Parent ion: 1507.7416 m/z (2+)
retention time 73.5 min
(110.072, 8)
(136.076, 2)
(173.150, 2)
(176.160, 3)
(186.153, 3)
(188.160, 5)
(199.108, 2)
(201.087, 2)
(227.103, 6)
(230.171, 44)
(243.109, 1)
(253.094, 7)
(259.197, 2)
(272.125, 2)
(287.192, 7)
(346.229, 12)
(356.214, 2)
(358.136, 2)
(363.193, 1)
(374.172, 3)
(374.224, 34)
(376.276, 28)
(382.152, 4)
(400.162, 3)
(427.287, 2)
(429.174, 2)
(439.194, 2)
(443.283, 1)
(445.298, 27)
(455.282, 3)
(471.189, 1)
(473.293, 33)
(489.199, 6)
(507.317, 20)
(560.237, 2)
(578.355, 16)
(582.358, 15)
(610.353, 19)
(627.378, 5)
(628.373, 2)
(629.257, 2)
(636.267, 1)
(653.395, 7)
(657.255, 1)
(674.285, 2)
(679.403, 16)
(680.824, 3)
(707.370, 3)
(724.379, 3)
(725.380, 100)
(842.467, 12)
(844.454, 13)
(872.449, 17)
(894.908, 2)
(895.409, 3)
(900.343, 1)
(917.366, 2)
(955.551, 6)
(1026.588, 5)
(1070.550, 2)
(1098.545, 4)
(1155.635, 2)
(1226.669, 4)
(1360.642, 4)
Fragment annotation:
110.072 imm. H
136.076 imm. Y
199.108 int. PE-CO
201.087 int. AE
227.103 int. PE
230.171 cleaved tag
243.109 int. NQ
253.094 int. HD
259.197 a1
272.125 int. AEA
287.192 b1
346.229 a2
356.214 b2-H2O
358.136 int. NQD
374.172 int. FPE
374.224 b2
376.276 y1
400.162 int. HDF
429.174 int. DANQ
439.194 int. SVHD
445.298 a3
455.282 b3-H2O
473.293 b3
489.199 int. DFPE
507.317 y2
560.237 int. PEFDA
578.355 y3
582.358 a4
610.353 b4
679.403 y4
707.370 b5-H2O
725.380 b5
842.467 y5
844.454 a6
872.449 b6
894.908 b14 2+
895.409 b14 2+ isotope
955.551 y6
1026.588 y7
1070.550 a8
1098.545 b8
1155.635 y8
1226.669 y9
1360.642 b10
Ranked matches:
- (+229.16)-GSVHDFPEFDANQDAEALYTAMK(+229.16) | 0.99
Molecular formula: C128[13C]8H202N30[15N]2O43S
Theoretical neutral mass: 3013.4533 Da
Precursor mass error: +5.1 ppm
Backbone bonds with an ion: 17 of 22

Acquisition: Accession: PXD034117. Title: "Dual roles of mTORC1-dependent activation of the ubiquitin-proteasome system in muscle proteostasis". The biological source of the sample is Mus musculus. Sample details: material: skeletal muscle. enzyme=trypsin. The data come from Q Exactive HF.